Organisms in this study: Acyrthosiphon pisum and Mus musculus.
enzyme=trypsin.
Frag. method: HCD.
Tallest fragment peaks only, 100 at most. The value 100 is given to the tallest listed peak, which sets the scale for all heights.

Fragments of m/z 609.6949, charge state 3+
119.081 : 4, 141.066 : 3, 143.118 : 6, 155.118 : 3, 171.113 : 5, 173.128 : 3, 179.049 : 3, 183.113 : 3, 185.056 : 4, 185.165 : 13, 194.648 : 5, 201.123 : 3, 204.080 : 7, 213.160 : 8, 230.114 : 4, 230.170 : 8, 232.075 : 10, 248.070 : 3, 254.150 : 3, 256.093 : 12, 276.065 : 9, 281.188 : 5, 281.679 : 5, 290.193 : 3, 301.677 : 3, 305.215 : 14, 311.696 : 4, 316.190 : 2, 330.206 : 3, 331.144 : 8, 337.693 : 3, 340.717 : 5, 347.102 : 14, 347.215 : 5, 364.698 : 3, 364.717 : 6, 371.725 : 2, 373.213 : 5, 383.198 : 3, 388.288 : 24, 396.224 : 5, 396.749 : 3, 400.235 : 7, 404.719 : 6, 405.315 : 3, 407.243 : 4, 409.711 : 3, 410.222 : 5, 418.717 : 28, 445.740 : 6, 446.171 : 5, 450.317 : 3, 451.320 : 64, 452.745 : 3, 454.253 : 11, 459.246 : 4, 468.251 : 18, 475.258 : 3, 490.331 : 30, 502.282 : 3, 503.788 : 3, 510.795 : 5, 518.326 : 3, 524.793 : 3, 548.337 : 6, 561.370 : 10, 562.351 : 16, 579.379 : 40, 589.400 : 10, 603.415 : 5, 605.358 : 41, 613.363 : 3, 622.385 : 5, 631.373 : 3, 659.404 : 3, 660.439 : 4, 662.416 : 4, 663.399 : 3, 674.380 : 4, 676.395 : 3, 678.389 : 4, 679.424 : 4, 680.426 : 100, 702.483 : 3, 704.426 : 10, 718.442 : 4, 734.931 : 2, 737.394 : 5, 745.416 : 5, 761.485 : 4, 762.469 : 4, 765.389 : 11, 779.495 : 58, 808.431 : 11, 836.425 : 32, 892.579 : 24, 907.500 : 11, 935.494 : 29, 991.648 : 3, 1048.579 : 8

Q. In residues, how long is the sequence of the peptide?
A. 11 residues long.

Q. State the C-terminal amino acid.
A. Lysine, symbol K.

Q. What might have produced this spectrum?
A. GK(tmtpro)DC(cam)AVIVTQK(tmtpro) - 99%

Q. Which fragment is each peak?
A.
- y3, 680.426
- y1, 451.320
- y4, 779.495
- b3, 605.358
- y2, 579.379
- b5, 836.425
- b2, 490.331
- b6, 935.494
- b5(2+), 418.717
- y5, 892.579
- b6(2+), 468.251
- y2-NH3, 562.351
- whole tag, 305.215
- internal DC(cam)A, 347.102
- internal VI-CO, 185.165
- a6, 907.500
- a5, 808.431
- b4, 765.389
- y2-H2O, 561.370
- internal C(cam)A, 232.075
- internal DC(cam), 276.065
- internal VI, 213.160
- b7, 1048.579
- internal C(cam)AV, 331.144
- internal C(cam)A-CO, 204.080
- internal AV-CO, 143.118
- internal K(tmtpro)D, 548.337
- internal AV, 171.113
- internal DC(cam)AV, 446.171
- y3(2+), 340.717
- y2-NH3(2+), 281.679
- a4, 737.394
- y4-H2O, 761.485
- b6-H2O(2+), 459.246
- internal TQ, 230.114
- y3-H2O, 662.416
- y4-NH3, 762.469
- internal VT-H2O, 183.113
- internal VT, 201.123
- y6, 991.648
- y3-NH3, 663.399
- y2(2+), 290.193
- b4(2+), 383.198
- b5-H2O(2+), 409.711
- internal VT-CO, 173.128
- b7(2+), 524.793
- internal DC(cam)-CO, 248.070

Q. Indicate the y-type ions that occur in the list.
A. y1, y2, y3, y4, y5 and y6.